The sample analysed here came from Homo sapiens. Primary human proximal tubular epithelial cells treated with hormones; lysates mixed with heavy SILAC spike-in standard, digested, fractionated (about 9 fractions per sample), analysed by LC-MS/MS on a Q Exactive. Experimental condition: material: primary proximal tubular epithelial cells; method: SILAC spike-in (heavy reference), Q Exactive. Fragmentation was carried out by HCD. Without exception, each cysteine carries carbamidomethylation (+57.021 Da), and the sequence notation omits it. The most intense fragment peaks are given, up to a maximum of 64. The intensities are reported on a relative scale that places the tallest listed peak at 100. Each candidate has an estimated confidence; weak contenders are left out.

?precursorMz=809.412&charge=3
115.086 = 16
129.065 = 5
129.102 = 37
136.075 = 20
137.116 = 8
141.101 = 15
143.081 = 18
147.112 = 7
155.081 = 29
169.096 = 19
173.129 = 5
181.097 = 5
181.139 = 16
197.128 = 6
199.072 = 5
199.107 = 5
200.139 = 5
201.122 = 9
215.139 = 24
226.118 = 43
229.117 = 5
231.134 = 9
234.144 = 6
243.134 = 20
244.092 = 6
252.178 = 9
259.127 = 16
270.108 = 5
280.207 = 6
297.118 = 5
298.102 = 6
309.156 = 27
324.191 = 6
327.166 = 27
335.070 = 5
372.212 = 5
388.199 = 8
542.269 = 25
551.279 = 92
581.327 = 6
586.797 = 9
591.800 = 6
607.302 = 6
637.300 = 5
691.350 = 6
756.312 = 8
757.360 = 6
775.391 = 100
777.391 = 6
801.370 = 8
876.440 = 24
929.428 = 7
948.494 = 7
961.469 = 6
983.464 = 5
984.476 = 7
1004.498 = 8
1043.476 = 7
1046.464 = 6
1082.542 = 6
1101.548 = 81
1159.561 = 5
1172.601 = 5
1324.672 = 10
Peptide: ELVKEPLSNDGAAPGATPASGSAASK at M+1 (high)
Monoisotopic mass: 2424.2132 Da
Bond coverage: 10 of 25
Source protein: Vacuolar protein sorting-associated protein 11 homolog (VPS11, Q9H270)
Peak annotations: y1 at 147.11, y2 at 234.14, y7 at 607.30, y9 at 775.39, y9^2+ at 388.20, y10 at 876.44, y12 at 1004.50, y13 at 1101.55, y13^2+ at 551.28, y14^2+ at 586.80, b2 at 243.13, b11^2+ at 591.80, b13 at 1324.67, y1-H2O at 129.10, y13-H2O^2+ at 542.27, b3-H2O at 324.19, b5-H2O at 581.33, a2 at 215.14, internal-AA-CO at 115.09, internal-GA at 129.07, internal-AP-CO at 141.10, internal-AA at 143.08, internal-PG at 155.08, internal-AP at 169.10, internal-LS-CO at 173.13, internal-TP-H2O at 181.10, internal-TP at 199.11, internal-LS at 201.12, internal-APG at 226.12, internal-DGA at 244.09, internal-PGAT at 327.17